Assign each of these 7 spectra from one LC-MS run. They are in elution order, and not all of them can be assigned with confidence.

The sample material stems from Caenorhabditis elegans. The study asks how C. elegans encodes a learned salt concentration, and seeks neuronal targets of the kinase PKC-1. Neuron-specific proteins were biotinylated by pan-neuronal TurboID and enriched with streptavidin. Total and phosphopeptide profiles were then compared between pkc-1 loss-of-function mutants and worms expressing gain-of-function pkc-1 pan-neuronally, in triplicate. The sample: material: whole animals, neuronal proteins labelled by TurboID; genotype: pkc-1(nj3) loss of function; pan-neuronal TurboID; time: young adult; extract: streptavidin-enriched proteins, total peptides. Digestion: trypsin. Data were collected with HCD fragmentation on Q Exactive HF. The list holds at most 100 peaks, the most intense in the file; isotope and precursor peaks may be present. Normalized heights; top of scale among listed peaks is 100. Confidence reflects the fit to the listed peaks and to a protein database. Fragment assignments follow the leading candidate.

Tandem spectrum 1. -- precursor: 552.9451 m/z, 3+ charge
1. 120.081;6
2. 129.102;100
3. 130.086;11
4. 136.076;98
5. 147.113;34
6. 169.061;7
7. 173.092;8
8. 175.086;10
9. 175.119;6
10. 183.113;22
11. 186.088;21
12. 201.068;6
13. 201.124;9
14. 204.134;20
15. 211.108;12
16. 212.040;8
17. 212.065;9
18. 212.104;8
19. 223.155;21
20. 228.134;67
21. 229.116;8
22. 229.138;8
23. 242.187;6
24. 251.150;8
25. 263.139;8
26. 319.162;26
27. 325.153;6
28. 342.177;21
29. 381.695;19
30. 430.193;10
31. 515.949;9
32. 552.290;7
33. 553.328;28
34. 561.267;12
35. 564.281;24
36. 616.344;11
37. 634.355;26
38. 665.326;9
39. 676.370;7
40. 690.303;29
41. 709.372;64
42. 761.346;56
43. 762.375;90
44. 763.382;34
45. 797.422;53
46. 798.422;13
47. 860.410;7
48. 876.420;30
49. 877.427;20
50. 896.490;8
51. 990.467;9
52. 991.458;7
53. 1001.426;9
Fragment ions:
- 129.102: y1-H2O
- 130.086: y1-NH3
- 136.076: imm Y
- 147.113: y1
- 204.134: y2
- 319.162: y3
- 430.193: y4-NH3
- 561.267: y5
- 616.344: b6-H2O
- 634.355: b6
- 690.303: y6
- 761.346: y7
- 797.422: b7
- 798.422: b7 iso1
- 860.410: y8
- 896.490: b8
Proposed peptides:
1. KGVVYSYVAENQN[Deamidated]GK - 99%

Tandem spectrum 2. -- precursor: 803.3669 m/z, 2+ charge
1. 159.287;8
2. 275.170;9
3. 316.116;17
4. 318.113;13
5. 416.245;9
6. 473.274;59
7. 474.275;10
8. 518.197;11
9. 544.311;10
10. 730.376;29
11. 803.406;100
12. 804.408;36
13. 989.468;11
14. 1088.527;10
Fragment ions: -
Proposed peptides: unassigned

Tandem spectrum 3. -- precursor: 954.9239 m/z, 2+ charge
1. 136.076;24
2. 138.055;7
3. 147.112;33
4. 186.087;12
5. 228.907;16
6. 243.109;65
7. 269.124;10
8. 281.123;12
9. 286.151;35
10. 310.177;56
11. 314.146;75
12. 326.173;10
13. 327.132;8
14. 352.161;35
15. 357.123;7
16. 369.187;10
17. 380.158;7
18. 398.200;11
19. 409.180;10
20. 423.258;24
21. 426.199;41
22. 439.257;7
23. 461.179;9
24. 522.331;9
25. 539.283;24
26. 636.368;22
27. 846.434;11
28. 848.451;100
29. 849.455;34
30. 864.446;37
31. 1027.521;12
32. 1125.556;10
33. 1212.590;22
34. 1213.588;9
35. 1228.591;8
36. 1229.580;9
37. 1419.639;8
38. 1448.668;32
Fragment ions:
- 136.076: imm Y
- 147.112: y1
- 186.087: int(AN)
- 243.109: b3
- 286.151: a4
- 310.177: y2
- 314.146: b4
- 423.258: y3
- 461.179: b5
- 522.331: y4
- 636.368: y5
- 846.434: y7-H2O
- 864.446: y7
- 1027.521: y8
- 1228.591: y10
- 1448.668: y12
Proposed peptides:
1. GANAM[Oxidation]GYSNYP[Oxidation]DNVIYK - 60%
2. something else - 40%

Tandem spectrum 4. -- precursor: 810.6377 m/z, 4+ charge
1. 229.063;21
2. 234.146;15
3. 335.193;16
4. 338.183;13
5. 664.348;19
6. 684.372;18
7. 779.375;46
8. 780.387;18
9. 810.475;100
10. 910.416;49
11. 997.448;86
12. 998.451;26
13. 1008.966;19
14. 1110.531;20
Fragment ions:
- 234.146: y2
- 335.193: y3
- 338.183: b3
- 664.348: y6
- 779.375: y7
- 910.416: y8
- 997.448: y9
- 998.451: y9 iso1
- 1008.966: b18 2+
- 1110.531: y10
Proposed peptides:
1. TVHTN[Deamidated]GTTLIC[Carbamidomethyl]TEEKQDSILSMDESLTSK - 85%
2. something else - 15%

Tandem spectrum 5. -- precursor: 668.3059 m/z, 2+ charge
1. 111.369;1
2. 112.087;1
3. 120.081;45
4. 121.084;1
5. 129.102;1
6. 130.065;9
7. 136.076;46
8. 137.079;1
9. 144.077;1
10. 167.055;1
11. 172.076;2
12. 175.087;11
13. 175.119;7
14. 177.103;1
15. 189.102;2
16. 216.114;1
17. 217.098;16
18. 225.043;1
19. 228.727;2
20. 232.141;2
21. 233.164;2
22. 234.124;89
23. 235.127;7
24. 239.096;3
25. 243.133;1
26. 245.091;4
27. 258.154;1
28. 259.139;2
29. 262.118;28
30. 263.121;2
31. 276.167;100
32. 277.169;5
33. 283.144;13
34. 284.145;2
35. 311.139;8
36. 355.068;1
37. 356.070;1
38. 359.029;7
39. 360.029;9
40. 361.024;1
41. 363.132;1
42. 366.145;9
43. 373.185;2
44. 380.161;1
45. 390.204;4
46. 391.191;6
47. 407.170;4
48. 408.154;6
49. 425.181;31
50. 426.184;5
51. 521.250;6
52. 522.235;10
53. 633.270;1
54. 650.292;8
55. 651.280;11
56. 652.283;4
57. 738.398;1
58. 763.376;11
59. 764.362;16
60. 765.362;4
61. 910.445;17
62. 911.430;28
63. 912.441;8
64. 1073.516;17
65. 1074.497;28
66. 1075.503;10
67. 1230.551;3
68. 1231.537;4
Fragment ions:
- 112.087: imm R-NH3
- 120.081: imm F
- 121.084: imm F iso1
- 136.076: imm Y
- 137.079: imm Y iso1
- 175.119: y1
- 234.124: a2
- 235.127: a2 iso1
- 243.133: int(LE)
- 245.091: b2-NH3
- 258.154: y2-H2O
- 259.139: y2-NH3
- 262.118: b2
- 263.121: b2 iso1
- 276.167: y2
- 277.169: y2 iso1
- 283.144: int(FY-CO)
- 284.145: int(FY-CO) iso1
- 311.139: int(FY)
- 373.185: y3-H2O
- 390.204: int(FLE)
- 391.191: y3
- 407.170: b3-H2O
- 408.154: b3-NH3
- 425.181: b3
- 426.184: b3 iso1
- 522.235: y4
- 633.270: y5-H2O
- 651.280: y5
- 652.283: y5 iso1
- 764.362: y6
- 765.362: y6 iso1
- 911.430: y7
- 912.441: y7 iso1
- 1074.497: y8
- 1075.503: y8 iso1
Proposed peptides:
1. NFYFLEMN[Deamidated]TR - 99%

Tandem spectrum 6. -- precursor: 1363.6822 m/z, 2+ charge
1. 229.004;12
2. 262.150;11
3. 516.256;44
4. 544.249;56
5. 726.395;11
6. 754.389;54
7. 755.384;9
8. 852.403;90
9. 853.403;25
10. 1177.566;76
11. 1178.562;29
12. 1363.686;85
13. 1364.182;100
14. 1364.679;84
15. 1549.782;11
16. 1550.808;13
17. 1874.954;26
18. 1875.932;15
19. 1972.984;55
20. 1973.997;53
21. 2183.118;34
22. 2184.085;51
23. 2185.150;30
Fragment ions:
- 262.150: y2
- 516.256: a5
- 544.249: b5
- 726.395: a7
- 754.389: b7
- 852.403: y7
- 853.403: y7 iso1
- 1177.566: y10
- 1178.562: y10 iso1
- 1363.686: precursor 2+
- 1364.182: precursor 2+ iso1
- 1364.679: precursor 2+ iso2
- 1549.782: b14
- 1874.954: b17
- 1875.932: y16
- 1972.984: y17
- 1973.997: y17 iso1
- 2183.118: y19
Proposed peptides:
1. VSYGHPLPITQEQVPLN[Deamidated]GWAFESR - 90%

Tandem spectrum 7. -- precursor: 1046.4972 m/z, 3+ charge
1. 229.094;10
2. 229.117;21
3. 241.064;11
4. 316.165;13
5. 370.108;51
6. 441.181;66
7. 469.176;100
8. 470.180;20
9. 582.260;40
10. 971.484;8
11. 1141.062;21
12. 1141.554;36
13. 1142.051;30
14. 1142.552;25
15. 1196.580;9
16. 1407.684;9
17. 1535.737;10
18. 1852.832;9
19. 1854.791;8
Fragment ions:
- 229.117: int(EV)
- 241.064: b2
- 316.165: int(PAF)
- 370.108: b3
- 441.181: a4
- 469.176: b4
- 470.180: b4 iso1
- 582.260: b5
- 971.484: y8
- 1141.062: y21 2+
- 1141.554: y21 2+ iso1
- 1142.051: y21 2+ iso2
- 1142.552: y21 2+ iso3
- 1196.580: y22-NH3 2+
- 1407.684: y12
- 1535.737: y14
- 1852.832: y17
Proposed peptides:
1. C[Pyro-carbamidomethyl]PEVLFQPAFIGMEGAGIHETTYQSIMK - 40%
2. something else - 60%